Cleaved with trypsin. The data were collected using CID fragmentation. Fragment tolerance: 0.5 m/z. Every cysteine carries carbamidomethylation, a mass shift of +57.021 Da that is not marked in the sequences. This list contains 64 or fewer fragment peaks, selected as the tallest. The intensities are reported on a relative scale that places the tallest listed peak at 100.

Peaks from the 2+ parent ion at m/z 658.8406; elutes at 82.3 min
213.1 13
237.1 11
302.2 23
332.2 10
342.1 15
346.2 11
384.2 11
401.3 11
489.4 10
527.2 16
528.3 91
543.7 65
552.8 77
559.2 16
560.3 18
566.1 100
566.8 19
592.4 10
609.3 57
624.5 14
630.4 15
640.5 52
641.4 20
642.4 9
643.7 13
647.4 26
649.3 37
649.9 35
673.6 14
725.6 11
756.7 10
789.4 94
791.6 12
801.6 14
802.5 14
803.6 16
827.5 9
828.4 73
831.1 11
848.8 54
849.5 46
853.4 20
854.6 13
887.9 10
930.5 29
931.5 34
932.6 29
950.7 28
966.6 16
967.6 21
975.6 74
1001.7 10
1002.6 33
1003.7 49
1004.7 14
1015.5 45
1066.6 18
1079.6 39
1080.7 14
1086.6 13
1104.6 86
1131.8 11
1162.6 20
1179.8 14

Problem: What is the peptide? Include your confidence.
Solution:
  VLEFYHPEFK(+8) (99%)

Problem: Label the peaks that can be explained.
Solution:
* 213.1 = b2
* 302.2 = y2
* 342.1 = b3
* 489.4 = b4
* 528.3 = y4
* 552.8 = y8^2+
* 609.3 = y9^2+
* 647.4 = y5-18
* 649.9 = prec-18^2+
* 789.4 = b6
* 828.4 = y6
* 975.6 = y7
* 1015.5 = b8
* 1086.6 = y8-18
* 1104.6 = y8
* 1162.6 = b9

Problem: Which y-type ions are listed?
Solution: y2, y4, y6, y7, y8 and y9.

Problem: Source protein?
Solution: UPF0473 protein NWMN_1516 (NWMN_1516, A6QHF6), residues 34 to 43.